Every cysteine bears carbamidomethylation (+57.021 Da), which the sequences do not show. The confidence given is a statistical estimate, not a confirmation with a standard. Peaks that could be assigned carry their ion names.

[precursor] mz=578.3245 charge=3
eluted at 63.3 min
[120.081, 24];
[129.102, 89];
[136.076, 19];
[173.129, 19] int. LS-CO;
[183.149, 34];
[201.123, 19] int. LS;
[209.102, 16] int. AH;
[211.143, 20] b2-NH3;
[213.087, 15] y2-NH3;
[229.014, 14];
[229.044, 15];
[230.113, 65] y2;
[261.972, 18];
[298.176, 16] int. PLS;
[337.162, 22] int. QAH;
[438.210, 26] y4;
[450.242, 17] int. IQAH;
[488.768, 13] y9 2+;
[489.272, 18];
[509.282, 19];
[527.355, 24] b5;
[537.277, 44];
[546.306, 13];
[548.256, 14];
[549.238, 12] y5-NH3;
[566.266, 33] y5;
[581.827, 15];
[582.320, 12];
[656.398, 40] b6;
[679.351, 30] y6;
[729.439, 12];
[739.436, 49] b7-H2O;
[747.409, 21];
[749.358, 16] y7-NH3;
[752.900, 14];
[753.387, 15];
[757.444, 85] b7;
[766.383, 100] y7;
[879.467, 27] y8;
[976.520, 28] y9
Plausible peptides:
1. KVLSVETPLSIQAHPN: 99%
Monoisotopic mass: 1731.9519 Da
Precursor mass error: -0.2 ppm
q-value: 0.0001
Protein match: Mannose-6-phosphate isomerase (MPI, P34949)
Taxon: Homo sapiens
Observed mass: 1731.952 Da

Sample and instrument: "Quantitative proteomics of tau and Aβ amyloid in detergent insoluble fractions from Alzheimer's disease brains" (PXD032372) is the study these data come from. The sample under study is from Homo sapiens. Sample details: material: frontal cortex; clinical group: Alzheimer's disease. The protease here was Lys-N. Spectra were recorded on Orbitrap Eclipse using HCD fragmentation.